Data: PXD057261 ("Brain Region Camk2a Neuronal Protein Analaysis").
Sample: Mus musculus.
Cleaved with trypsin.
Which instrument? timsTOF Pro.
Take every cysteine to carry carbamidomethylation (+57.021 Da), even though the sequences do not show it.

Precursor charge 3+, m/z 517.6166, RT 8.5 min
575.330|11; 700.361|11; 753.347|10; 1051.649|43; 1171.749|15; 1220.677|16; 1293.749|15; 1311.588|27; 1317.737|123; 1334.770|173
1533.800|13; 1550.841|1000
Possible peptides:
#1 SEPADRPGRVPLTR - 60%
Fragment assignments:
y10-NH3++: 575.33
b7: 753.35
y9: 1051.65
y11-NH3: 1220.68
y12-NH3: 1317.74
y12: 1334.77
precursor: 1550.84